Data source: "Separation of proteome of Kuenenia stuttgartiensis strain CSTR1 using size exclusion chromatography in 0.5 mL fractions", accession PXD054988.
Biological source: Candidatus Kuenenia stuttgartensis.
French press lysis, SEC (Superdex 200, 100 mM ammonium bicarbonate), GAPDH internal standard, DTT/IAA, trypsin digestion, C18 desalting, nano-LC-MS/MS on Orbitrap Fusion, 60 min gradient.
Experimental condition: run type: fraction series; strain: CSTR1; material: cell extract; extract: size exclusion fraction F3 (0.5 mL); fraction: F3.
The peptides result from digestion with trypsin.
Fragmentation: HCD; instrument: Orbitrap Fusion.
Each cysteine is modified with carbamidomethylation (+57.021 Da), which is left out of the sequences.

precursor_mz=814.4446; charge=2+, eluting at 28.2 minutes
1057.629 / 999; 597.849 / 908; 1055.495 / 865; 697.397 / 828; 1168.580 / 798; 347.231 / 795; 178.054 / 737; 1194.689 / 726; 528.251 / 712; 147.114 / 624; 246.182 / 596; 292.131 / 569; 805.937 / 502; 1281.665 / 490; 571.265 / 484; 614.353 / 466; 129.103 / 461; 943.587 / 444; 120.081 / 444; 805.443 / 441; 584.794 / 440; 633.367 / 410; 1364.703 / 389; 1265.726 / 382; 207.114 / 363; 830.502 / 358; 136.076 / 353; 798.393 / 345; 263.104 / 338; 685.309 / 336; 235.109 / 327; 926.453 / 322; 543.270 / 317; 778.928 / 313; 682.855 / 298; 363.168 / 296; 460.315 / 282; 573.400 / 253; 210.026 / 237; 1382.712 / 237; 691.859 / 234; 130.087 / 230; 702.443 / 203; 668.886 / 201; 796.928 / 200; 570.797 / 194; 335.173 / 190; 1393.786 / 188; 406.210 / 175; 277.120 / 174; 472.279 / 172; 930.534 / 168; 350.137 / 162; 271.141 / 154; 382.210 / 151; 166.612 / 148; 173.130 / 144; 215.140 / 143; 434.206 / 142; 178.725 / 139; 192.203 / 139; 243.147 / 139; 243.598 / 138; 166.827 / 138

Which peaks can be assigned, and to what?
m/z 147.11: y1 +K
m/z 246.18: y2 +V
m/z 347.23: y3 +T
m/z 460.32: y4 +L
m/z 573.40: y5 +L
m/z 702.44: y6 +E
m/z 830.50: y7 +Q
m/z 943.59: y8 +L
m/z 1057.63: y9 +N
m/z 1194.69: y10 +H
m/z 597.85: y10++
m/z 1265.73: y11 +A
m/z 633.37: y11++
m/z 668.89: y12++ +A
m/z 1393.79: y13 +G
m/z 697.40: y13++
m/z 778.93: y14++ +Y
m/z 235.11: b2 +AY
m/z 292.13: b3 +G
m/z 363.17: b4 +A
m/z 434.21: b5 +A
m/z 571.27: b6 +H
m/z 685.31: b7 +N
m/z 798.39: b8 +L
m/z 926.45: b9 +Q
m/z 1055.50: b10 +E
m/z 528.25: b10++
m/z 1168.58: b11 +L
m/z 584.79: b11++
m/z 1281.67: b12 +L
m/z 1382.71: b13 +T
m/z 691.86: b13++
m/z 129.10: y1-H2O
m/z 130.09: y1-NH3
m/z 1364.70: b13-H2O
m/z 682.86: b13-H2O++
m/z 207.11: a2
m/z 335.17: a4
m/z 406.21: a5
m/z 543.27: a6
m/z 805.44: precursor-H2O++
m/z 805.94: precursor-NH3++
m/z 215.14: internal LT
m/z 136.08: Y immonium

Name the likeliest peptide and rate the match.
1. AYGAAHNLQELLTVK (0.99)